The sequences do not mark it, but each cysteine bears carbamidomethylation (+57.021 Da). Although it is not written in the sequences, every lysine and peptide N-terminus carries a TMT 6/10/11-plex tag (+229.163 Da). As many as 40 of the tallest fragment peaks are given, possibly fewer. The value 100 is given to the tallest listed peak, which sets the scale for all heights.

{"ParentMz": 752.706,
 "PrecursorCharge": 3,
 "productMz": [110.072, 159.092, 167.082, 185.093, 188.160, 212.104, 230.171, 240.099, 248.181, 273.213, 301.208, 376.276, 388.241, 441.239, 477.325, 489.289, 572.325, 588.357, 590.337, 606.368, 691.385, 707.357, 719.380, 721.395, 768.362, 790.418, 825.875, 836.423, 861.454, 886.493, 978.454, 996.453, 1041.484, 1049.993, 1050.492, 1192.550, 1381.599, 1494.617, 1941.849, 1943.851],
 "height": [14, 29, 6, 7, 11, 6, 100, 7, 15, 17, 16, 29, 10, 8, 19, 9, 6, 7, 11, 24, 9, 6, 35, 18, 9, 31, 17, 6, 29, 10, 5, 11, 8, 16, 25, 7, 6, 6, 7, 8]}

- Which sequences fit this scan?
  ASTTEAAWGRCDN[+0.9840]ETK, probability 99%

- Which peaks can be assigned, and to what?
  y1	376.276
y2	477.325
y3	606.368
y4	721.395
y5	836.423
y6	996.453
y15^2+	978.454
b1	301.208
b2	388.241
b3	489.289
b4	590.337
b5	719.380
b6	790.418
b7	861.454
b12^2+	768.362
b13^2+	825.875
y3-H2O	588.357
y8-NH3	1192.550
b4-H2O	572.325
a1	273.213
a5	691.385
imm(W)	159.092
tag ion	230.171

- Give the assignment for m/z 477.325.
  The peak at m/z 477.325 is assigned to y2, which represents the last 2 residues (TK), charge 1+.